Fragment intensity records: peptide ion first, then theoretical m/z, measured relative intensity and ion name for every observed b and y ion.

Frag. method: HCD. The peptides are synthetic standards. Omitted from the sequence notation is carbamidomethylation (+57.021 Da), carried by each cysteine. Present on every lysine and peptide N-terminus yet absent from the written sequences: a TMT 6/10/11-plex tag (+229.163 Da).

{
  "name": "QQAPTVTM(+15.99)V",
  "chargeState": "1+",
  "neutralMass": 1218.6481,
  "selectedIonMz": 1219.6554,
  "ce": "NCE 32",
  "peakList": [[265.122, 30, "y2"], [358.229, 240, "b1"], [366.169, 50, "y3"], [486.287, 729, "b2"], [557.324, 999, "b3"], [654.377, 50, "b4"], [663.338, 190, "y6"], [755.425, 310, "b5"], [854.493, 390, "b6"], [955.541, 240, "b7"]]
}

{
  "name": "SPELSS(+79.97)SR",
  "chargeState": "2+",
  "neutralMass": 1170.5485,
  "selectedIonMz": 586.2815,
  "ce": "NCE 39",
  "peakList": [[175.119, 919, "y1"], [262.151, 470, "y2"], [317.202, 999, "b1"], [543.298, 999, "b3"], [656.382, 659, "b4"], [743.414, 80, "b5"]]
}

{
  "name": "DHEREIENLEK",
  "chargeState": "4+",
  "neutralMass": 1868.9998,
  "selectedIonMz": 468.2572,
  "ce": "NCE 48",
  "peakList": [[241.632, 70, "b2++"], [256.471, 40, "b4+++"], [299.486, 110, "b5+++"], [306.153, 50, "b3++"], [345.197, 390, "b1"], [376.276, 999, "y1"], [384.204, 300, "b4++"], [448.725, 330, "b5++"], [482.256, 140, "b2"], [505.318, 320, "y2"], [569.788, 120, "b7++"], [611.299, 60, "b3"], [618.402, 10, "y3"], [626.810, 90, "b8++"], [767.400, 10, "b4"]]
}

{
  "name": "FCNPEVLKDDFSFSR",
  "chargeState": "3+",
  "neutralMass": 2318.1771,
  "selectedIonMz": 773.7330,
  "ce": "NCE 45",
  "peakList": [[175.119, 609, "y1"], [262.151, 130, "y2"], [377.239, 470, "b1"], [409.219, 100, "y3"], [496.251, 120, "y4"], [537.269, 450, "b2"], [615.819, 10, "y8++"], [643.320, 999, "y5"], [651.312, 799, "b3"], [672.361, 30, "y9++"], [721.896, 20, "y10++"], [748.365, 60, "b4"], [758.347, 509, "y6"], [781.426, 40, "b9++"], [786.417, 10, "y11++"], [834.943, 40, "y12++"], [838.940, 90, "b10++"], [873.374, 110, "y7"], [877.408, 420, "b5"], [976.476, 160, "b6"], [1089.560, 60, "b7"], [1230.632, 40, "y8"], [1343.716, 40, "y9"], [1442.784, 20, "y10"], [1668.879, 30, "y12"]]
}

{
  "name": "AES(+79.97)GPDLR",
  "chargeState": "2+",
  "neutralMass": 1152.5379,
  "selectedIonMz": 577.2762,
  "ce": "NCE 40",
  "peakList": [[175.119, 160, "y1"], [288.203, 999, "y2"], [301.207, 70, "b1"], [430.250, 70, "b2"], [500.283, 30, "y4"], [557.304, 70, "y5"], [866.349, 30, "b6"]]
}

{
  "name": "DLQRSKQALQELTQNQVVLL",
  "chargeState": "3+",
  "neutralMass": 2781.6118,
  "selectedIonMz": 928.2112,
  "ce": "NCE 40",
  "peakList": [[132.102, 30, "y1"], [245.186, 180, "y2"], [345.197, 999, "b1"], [371.724, 40, "b4++"], [458.281, 899, "b2"], [586.340, 410, "b3"], [593.869, 40, "b6++"], [657.898, 100, "b7++"], [693.417, 160, "b8++"], [742.441, 40, "b4"], [749.959, 190, "b9++"], [813.483, 70, "y7"], [813.988, 300, "b10++"], [829.473, 20, "b5"], [878.510, 629, "b11++"], [935.052, 270, "b12++"], [977.580, 40, "y15++"], [985.575, 150, "b13++"], [1049.605, 110, "b14++"], [1106.626, 280, "b15++"], [1156.657, 30, "y10"], [1170.655, 80, "b16++"], [1314.789, 20, "b7"], [1385.827, 10, "b8"], [1498.911, 20, "b9"]]
}

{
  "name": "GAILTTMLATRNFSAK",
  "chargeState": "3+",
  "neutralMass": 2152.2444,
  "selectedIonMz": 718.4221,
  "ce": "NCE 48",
  "peakList": [[120.081, 310, "immonium F"], [287.192, 509, "b1"], [358.229, 999, "b2"], [376.276, 400, "y1"], [447.313, 230, "y2"], [471.313, 849, "b3"], [476.282, 20, "y6++"], [534.345, 260, "y3"], [584.397, 450, "b4"], [681.413, 110, "y4"], [685.445, 260, "b5"], [786.492, 260, "b6"], [795.456, 110, "y5"], [841.977, 20, "y13++"], [917.533, 110, "b7"], [1030.617, 40, "b8"], [1123.642, 20, "y8"]]
}

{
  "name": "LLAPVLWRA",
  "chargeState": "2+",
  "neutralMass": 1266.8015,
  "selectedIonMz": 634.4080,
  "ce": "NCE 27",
  "peakList": [[246.156, 60, "y2"], [343.254, 869, "b1"], [432.235, 60, "y3"], [456.338, 539, "b2"], [527.375, 629, "b3"], [589.884, 999, "b8++"], [723.497, 280, "b5"], [741.441, 500, "y6"], [812.478, 340, "y7"], [836.581, 400, "b6"], [925.562, 529, "y8"], [1022.660, 50, "b7"]]
}

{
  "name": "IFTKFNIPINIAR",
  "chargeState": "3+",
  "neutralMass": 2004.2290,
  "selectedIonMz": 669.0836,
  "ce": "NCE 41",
  "peakList": [[175.119, 619, "y1"], [246.156, 80, "y2"], [342.214, 40, "y6++"], [343.254, 410, "b1"], [359.240, 60, "y3"], [473.283, 60, "y4"], [474.818, 220, "b4++"], [490.323, 120, "b2"], [548.352, 130, "b5++"], [586.367, 80, "y5"], [591.370, 260, "b3"], [605.373, 999, "b6++"], [661.915, 599, "b7++"], [683.420, 609, "y6"], [707.940, 40, "y10++"], [710.442, 40, "b8++"], [758.464, 80, "y11++"], [766.984, 120, "b9++"], [796.504, 110, "y7"], [824.005, 140, "b10++"], [831.998, 250, "y12++"], [910.547, 130, "y8"], [1057.615, 110, "y9"], [1209.740, 40, "b6"]]
}

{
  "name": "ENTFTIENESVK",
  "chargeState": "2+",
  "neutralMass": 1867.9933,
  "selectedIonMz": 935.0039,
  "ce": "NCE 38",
  "peakList": [[359.213, 460, "b1"], [376.276, 879, "y1"], [473.256, 310, "b2"], [475.344, 220, "y2"], [562.376, 390, "y3"], [574.303, 340, "b3"], [691.419, 110, "y4"], [721.372, 300, "b4"], [805.462, 220, "y5"], [822.419, 400, "b5"], [934.504, 280, "y6"], [935.504, 999, "b6"], [1047.588, 120, "y7"], [1064.546, 180, "b7"], [1148.636, 120, "y8"], [1178.589, 80, "b8"], [1295.704, 70, "y9"], [1307.632, 90, "b9"], [1394.664, 60, "b10"], [1396.752, 30, "y10"], [1493.732, 30, "b11"], [1510.795, 40, "y11"]]
}

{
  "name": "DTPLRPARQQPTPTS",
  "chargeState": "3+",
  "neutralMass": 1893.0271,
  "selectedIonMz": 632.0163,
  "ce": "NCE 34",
  "peakList": [[304.150, 999, "y3"], [345.197, 749, "b1"], [406.745, 999, "b5++"], [775.426, 749, "y14++"]]
}